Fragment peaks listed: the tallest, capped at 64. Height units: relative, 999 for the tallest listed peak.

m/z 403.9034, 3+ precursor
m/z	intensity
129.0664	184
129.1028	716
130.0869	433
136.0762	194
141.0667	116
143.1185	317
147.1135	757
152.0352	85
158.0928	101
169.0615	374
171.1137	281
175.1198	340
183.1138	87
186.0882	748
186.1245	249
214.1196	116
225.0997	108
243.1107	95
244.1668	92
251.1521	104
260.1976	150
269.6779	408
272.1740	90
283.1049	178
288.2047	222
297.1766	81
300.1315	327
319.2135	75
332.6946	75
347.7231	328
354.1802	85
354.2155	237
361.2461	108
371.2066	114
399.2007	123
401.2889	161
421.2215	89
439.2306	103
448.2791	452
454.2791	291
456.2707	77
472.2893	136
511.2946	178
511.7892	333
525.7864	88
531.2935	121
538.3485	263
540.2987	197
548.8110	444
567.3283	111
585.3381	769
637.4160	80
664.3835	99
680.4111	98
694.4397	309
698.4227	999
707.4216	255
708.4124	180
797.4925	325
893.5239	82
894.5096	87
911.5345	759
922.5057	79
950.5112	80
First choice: LGQNVLHSTLK
Estimated confidence: 0.99
Other possibilities: none close
PTMs: none; Chemical formula: C53H92N16O16; Bond coverage: 10 of 10; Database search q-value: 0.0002; Order taken from the database: none
Fragment annotation:
129.0664	184	none
129.1028	716	y1-H2O+
130.0869	433	y1-NH3+
136.0762	194	none
141.0667	116	none
143.1185	317	a2+
147.1135	757	y1+
152.0352	85	none
158.0928	101	GQ-CO internal
169.0615	374	none
171.1137	281	b2+
175.1198	340	none
183.1138	87	none
186.0882	748	GQ internal
186.1245	249	NV-CO internal
214.1196	116	NV internal
225.0997	108	HS internal
243.1107	95	QN internal
244.1668	92	none
251.1521	104	LH internal
260.1976	150	y2+
269.6779	408	none
272.1740	90	none
283.1049	178	none
288.2047	222	none
297.1766	81	none
300.1315	327	GQN internal
319.2135	75	none
332.6946	75	none
347.7231	328	none
354.1802	85	none
354.2155	237	none
361.2461	108	y3+
371.2066	114	none
399.2007	123	GQNV internal
401.2889	161	none
421.2215	89	none
439.2306	103	LHST internal
448.2791	452	y4+
454.2791	291	none
456.2707	77	y8++
472.2893	136	none
511.2946	178	y9-H2O++
511.7892	333	y9-NH3++
525.7864	88	none
531.2935	121	none
538.3485	263	none
540.2987	197	y10-NH3++
548.8110	444	y10++
567.3283	111	y5-H2O+
585.3381	769	y5+
637.4160	80	none
664.3835	99	none
680.4111	98	y6-H2O+
694.4397	309	none
698.4227	999	y6+
707.4216	255	none
708.4124	180	none
797.4925	325	y7+
893.5239	82	y8-H2O+
894.5096	87	y8-NH3+
911.5345	759	y8+
922.5057	79	none
950.5112	80	b9+

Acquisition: Protein cleavage by trypsin. Instrument: Orbitrap Fusion (fragmentation by HCD).